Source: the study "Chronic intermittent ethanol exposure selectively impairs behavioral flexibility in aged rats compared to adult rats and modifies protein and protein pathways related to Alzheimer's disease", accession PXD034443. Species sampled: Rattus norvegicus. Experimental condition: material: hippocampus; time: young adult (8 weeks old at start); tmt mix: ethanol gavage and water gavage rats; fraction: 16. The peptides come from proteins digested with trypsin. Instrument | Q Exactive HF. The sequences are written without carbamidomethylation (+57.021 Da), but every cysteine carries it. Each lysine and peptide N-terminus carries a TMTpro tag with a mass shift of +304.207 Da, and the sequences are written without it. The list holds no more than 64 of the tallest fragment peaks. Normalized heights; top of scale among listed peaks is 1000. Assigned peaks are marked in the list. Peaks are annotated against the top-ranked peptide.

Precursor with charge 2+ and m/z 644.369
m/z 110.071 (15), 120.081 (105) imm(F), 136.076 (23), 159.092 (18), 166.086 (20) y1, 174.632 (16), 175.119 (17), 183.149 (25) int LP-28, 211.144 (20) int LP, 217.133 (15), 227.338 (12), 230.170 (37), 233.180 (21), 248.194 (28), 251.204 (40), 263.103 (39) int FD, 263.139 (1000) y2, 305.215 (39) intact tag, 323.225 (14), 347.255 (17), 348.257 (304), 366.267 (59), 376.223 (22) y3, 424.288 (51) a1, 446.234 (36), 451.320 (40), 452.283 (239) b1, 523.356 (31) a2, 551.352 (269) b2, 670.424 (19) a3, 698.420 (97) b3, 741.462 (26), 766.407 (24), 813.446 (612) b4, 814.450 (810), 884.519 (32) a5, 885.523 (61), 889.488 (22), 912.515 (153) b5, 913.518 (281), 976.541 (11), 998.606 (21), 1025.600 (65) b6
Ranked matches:
1) FVFDVLPF (confidence 99%)
Chemical formula: C60[13C]7H95N9[15N]2O14 | Theoretical neutral mass: 1286.7236 Da | Observed mass: 1286.723 Da | Order not shown by the fragments: none